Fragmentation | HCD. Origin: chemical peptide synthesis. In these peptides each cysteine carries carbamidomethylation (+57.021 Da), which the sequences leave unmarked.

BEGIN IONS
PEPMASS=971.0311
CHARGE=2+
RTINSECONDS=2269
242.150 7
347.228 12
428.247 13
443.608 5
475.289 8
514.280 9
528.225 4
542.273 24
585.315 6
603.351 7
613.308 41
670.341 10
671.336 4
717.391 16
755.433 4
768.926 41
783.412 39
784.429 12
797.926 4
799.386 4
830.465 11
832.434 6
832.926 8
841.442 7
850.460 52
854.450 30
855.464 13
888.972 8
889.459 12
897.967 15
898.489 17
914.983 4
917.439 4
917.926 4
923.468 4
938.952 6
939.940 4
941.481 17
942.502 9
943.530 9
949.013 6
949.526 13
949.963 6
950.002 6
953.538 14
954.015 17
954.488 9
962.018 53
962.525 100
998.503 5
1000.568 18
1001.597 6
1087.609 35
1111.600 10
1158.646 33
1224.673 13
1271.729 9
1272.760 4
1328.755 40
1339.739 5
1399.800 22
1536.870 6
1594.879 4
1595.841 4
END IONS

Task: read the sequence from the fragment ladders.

Charge 2+ and m/z 971.0311 put the neutral mass of the precursor at 1940.048 Da.

The y series is read from the C-terminus and starts from water plus a proton (19.018):
y(n) 347.228: +328.210 = an unassigned stretch
y(n) 475.289: +128.061 = Q
y(n) 603.351: +128.062 = Q
y(n) 717.391: +114.040 = N
y(n) 830.465: +113.074 = L/I
y(n) 1000.568: +170.103 = a mass that would fit A + V, or G + L/I
y(n) 1087.609: +87.041 = S
y(n) 1158.646: +71.037 = A
y(n) 1271.729: +113.083 = L/I
y(n) 1328.755: +57.026 = G
y(n) 1399.800: +71.045 = A
y(n) 1536.870: +137.070 = H
From the last y ion to the whole peptide (MH+): 404.18 = an unassigned stretch

Reading from the N-terminal end, the b series starts at a proton (1.007):
b2 242.150: +241.143 = a mass that would fit L/I + Q
b4 542.273: +300.123 = a mass that would fit H + Y, or N + W
b5 613.308: +71.035 = A
b6 670.341: +57.033 = G
b7 783.412: +113.071 = L/I
b8 854.450: +71.038 = A
b9 941.481: +87.031 = S
b10 998.503: +57.022 = G
b11 1111.600: +113.097 = L/I
b12 1224.673: +113.073 = L/I

The complement of y 1536.870 lies 163.04 from b 242.150: Y

These singly charged ions give only part of the sequence: <241.143>YHAGLASGLLNQQ<328.210>. Read L as L or I.

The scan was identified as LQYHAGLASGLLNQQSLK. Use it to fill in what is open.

LQ weighs 241.143, for the gap of 241.143.
SLK weighs 328.211, for the gap of 328.210.
The whole peptide comes to 1940.048 Da, against 1940.048 measured.

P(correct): 99%
Fragment assignments: y3 +SLK at 347.228, y4 +Q at 475.289, y5 +Q at 603.351, y6 +N at 717.391, y7 +L at 830.465, y9 +GL at 1000.568, y10 +S at 1087.609, y11 +A at 1158.646, y12 +L at 1271.729, y13 +G at 1328.755, y14 +A at 1399.800, y15 +H at 1536.870, y15^2 at 768.926, y16^2 +Y at 850.460, b2 +LQ at 242.150, b4 +YH at 542.273, b5 +A at 613.308, b6 +G at 670.341, b7 +L at 783.412, b8 +A at 854.450, b9 +S at 941.481, b10 +G at 998.503, b11 +L at 1111.600, b12 +L at 1224.673, b15^2 +NQQ at 797.926, b16^2 +S at 841.442, b17^2 +L at 897.967, b9-H2O at 923.468, b16-H2O^2 at 832.434, b16-NH3^2 at 832.926, b17-H2O^2 at 888.972, b17-NH3^2 at 889.459, a4 at 514.280, a5 at 585.315, parent-H2O^2 at 962.018, parent-NH3^2 at 962.525